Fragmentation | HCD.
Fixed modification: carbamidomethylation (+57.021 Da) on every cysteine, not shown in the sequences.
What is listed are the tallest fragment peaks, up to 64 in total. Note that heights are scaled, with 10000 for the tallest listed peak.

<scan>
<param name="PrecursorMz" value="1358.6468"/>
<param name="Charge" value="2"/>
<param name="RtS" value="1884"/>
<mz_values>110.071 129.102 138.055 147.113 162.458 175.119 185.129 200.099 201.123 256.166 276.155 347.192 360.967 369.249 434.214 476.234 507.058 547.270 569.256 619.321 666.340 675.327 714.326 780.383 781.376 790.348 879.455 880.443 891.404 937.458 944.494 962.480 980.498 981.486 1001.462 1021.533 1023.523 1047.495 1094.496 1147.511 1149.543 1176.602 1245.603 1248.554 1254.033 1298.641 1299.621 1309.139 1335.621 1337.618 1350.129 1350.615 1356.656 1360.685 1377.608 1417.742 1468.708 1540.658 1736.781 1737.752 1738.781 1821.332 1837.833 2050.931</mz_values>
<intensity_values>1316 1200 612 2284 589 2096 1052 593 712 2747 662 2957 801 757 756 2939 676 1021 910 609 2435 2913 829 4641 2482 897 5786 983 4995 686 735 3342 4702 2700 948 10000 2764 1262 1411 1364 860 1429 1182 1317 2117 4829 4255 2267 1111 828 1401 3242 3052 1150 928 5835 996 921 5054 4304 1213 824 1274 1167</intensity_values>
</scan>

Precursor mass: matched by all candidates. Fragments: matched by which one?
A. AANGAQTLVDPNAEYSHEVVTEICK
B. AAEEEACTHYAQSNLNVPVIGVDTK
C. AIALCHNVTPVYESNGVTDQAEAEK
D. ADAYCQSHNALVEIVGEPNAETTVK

The answer is C. b and y ions matched: 1 for A, 1 for B, 25 for C and 1 for D.

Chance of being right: 99%
Labelled peaks: 110.071 -> imm. H, 129.102 -> y(1)-H2O+, 147.113 -> y(1)+, 185.129 -> b(2)+, 201.123 -> internal VT, 256.166 -> b(3)+, 276.155 -> y(2)+, 347.192 -> y(3)+, 369.249 -> b(4)+, 476.234 -> y(4)+, 547.270 -> y(5)+, 666.340 -> b(6)+, 675.327 -> y(6)+, 780.383 -> b(7)+, 790.348 -> y(7)+, 879.455 -> b(8)+, 891.404 -> y(8)+, 962.480 -> b(9)-H2O+, 980.498 -> b(9)+, 1047.495 -> y(10)+, 1094.496 -> y(20)++, 1176.602 -> b(11)+, 1248.554 -> y(12)+, 1350.129 -> parent-NH3++, 1377.608 -> y(13)+, 1468.708 -> b(13)+, 1540.658 -> y(14)+, 1736.781 -> y(16)+, 1837.833 -> y(17)+, 2050.931 -> y(19)+